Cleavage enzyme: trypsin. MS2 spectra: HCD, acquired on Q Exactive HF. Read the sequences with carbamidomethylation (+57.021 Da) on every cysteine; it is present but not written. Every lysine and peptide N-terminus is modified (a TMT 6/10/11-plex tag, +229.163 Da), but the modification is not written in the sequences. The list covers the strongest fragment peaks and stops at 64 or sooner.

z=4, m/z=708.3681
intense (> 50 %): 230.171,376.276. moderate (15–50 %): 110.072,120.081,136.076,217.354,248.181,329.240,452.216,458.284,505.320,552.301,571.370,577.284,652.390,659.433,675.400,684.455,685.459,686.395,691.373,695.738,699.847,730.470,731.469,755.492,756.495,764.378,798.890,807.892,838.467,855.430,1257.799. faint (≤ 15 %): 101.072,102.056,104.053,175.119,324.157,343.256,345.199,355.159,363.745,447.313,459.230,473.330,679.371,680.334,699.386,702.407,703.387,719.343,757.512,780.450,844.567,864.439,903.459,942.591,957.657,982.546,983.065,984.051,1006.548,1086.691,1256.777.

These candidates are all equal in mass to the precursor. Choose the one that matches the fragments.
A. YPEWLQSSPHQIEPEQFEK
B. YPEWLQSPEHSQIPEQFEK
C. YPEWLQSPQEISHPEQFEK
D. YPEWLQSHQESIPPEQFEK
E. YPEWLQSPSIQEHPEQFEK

The answer is D. How many b and y ions does each candidate match? 5 for A, 5 for B, 5 for C, 9 for D and 5 for E.

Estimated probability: 0.99
Peaks accounted for:
y1+ 376.28
y2+ 505.32
y3+ 652.39
y4+ 780.45
y6+ 1006.55
y7++ 552.30
b10++ 764.38
b11++ 807.89
b12++ 864.44
b11-H2O++ 798.89
b12-H2O++ 855.43
internal-PPE 324.16
internal-PPEQ 452.22
Q immonium 101.07
E immonium 102.06
H immonium 110.07
F immonium 120.08
Y immonium 136.08
cleaved tag 230.17